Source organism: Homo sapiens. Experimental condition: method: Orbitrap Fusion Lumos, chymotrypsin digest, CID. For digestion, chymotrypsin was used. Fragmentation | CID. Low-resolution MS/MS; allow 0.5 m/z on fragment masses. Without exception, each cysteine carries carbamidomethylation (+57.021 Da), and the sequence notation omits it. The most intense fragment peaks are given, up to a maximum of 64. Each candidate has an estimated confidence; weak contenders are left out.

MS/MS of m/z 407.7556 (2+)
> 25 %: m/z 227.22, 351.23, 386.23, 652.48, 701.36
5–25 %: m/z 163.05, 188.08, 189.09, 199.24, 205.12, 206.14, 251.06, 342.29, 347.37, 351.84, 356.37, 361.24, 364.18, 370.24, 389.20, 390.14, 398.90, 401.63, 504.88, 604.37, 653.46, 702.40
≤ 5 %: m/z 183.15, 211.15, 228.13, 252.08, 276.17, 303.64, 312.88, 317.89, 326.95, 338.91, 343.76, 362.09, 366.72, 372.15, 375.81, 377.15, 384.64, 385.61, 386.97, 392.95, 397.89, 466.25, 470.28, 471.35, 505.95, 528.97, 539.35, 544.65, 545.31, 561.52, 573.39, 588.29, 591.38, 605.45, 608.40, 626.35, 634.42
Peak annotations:
163.05 → y2
183.15 → a2
211.15 → b2
276.17 → y3
351.23 → y7++
370.24 → b7++
377.15 → y4
398.90 → precursor-H2O++
539.35 → b5
604.37 → y6
605.45 → y6 M+1
634.42 → b6-H2O
652.48 → b6
653.46 → b6 M+1
701.36 → y7
702.40 → y7 M+1
First choice: IPKVTISG
P(correct): 95%
Modified residues: none | Chemical formula: C37H67N9O11 | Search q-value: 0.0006 | From protein: Corticosteroid-binding globulin (SERPINA6, P08185) | Taxon: Homo sapiens | Neutral mass: 813.497 Da | Termini: one end was not made by the enzyme